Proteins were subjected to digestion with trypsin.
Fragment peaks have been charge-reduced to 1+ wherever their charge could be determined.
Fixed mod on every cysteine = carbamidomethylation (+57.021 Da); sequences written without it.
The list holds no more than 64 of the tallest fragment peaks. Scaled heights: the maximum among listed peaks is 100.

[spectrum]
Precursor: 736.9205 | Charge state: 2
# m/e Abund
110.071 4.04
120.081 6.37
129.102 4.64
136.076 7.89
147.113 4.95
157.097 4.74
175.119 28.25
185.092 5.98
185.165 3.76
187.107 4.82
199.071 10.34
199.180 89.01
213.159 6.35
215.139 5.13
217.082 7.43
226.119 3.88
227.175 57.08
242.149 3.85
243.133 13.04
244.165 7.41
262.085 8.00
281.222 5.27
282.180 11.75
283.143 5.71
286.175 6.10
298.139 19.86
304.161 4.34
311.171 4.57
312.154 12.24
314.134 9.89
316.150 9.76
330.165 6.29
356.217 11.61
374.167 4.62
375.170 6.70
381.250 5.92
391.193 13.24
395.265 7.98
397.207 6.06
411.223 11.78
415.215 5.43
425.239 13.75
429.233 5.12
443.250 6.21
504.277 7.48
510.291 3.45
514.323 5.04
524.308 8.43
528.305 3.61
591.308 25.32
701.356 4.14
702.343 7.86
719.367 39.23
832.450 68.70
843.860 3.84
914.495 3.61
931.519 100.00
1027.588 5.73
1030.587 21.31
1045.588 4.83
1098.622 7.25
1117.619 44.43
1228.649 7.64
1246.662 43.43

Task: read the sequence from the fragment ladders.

Taking the precursor at m/z 736.9205 with its charge of 2+, we get a neutral mass of 1471.826 Da.

From a start of water plus a proton (19.018), the y ions read from the C-terminal end:
y1 175.119: +156.101 = R
y2 304.161: +129.042 = E
y3 391.193: +87.032 = S
y4 504.277: +113.084 = L/I
y5 591.308: +87.031 = S
y6 719.367: +128.059 = Q
y7 832.450: +113.083 = L/I
y8 931.519: +99.069 = V
y9 1030.587: +99.068 = V
y10 1117.619: +87.032 = S
y11 1246.662: +129.043 = E
Step from the final y ion to the whole peptide (MH+): 226.17 = a gap consistent with L/I + L/I

b ions in order from the N-terminus, measured from a proton (1.007):
b2 227.175: +226.168 = a gap consistent with L/I + L/I
b3 356.217: +129.042 = E
b4 443.250: +87.033 = S

Combined: [gap 226.168]ESVVLQSLSER. These steps give only the mass of each gap. Mass does not tell L from I, so L stands for either.

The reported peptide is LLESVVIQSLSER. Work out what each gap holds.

226.168 = LL (calculated 226.168)
The whole peptide comes to 1471.825 Da, against 1471.826 measured.

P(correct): 99%
Peak labels:
y1	175.119
int(VI-CO)	185.165
int(SV)	187.107
int(ES-H2O)	199.071
a2	199.180
int(VI)	213.159
int(LE-CO)	215.139
int(ES)	217.082
b2	227.175
int(IQ)	242.149
int(LE)	243.133
int(SVV)	286.175
int(ESV-H2O)	298.139
y2	304.161
int(LES-H2O)	312.154
int(ESV)	316.150
int(LES)	330.165
b3	356.217
y3-NH3	374.167
y3	391.193
int(ESVV)	415.215
b4-H2O	425.239
int(LESV)	429.233
b4	443.250
y4	504.277
b5-H2O	524.308
y5	591.308
y6-H2O	701.356
y6-NH3	702.343
y6	719.367
y7	832.450
y8-NH3	914.495
y8	931.519
y9	1030.587
y10	1117.619
y11-H2O	1228.649
y11	1246.662